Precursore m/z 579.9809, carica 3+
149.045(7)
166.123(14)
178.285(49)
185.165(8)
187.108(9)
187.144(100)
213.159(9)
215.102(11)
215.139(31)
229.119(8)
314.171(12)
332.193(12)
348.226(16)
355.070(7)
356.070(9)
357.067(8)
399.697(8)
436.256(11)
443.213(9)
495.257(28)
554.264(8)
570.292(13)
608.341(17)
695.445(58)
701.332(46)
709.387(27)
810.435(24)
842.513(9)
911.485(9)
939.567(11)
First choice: TIVDVLDATTTLYNAK (confidence 90%)
PTMs: none; Error: +0.7 ppm; Backbone bonds with an ion: 7 of 15; Neutral mass: 1736.921 Da
Peaks accounted for:
internal IV-28: 185.165
internal VD-28: 187.108
a(2): 187.144
internal IV: 213.159
internal VD: 215.102
b(2): 215.139
internal LD: 229.119
internal VDV: 314.171
y(3): 332.193
internal DVLD: 443.213
y(4): 495.257
y(5): 608.341
y(6): 709.387
y(7): 810.435
y(8): 911.485

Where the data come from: Organism(s): Escherichia coli. Sample details: run type: fraction series; strain: K12; material: affinity pull-down eluate from cell lysate; genotype: SPA-tagged nusG; treatment: anti-FLAG pull-down, bait NusG; extract: sulfo-SDA crosslinked tryptic peptides, peptide size exclusion fraction; fraction: SEC fraction 08. Digestion was done with trypsin. Data acquired on Orbitrap Fusion Lumos.